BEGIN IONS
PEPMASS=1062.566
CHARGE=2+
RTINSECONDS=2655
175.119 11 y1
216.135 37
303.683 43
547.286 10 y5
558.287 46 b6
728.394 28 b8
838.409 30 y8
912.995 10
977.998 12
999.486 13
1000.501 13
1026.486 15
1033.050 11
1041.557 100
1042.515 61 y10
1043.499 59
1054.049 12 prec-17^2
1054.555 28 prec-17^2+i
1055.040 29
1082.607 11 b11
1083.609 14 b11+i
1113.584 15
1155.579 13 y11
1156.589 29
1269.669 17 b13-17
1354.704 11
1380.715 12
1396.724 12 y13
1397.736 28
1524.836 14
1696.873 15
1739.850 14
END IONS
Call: AVSKGDAVQLIGFGSFGSGK[Carbamyl]R
Confidence: 0.35

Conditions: The sample was prepared from Burkholderia sp. H5.7(2011). Recorded for this sample: strain: SRS-46; genome: SAMN08567954; material: cells; treatment: uranyl nitrate; dose: 1000 µM uranium; time: 1 day; medium: 4 M medium with 0.04% yeast extract. Digestion: trypsin. Which instrument? Q Exactive.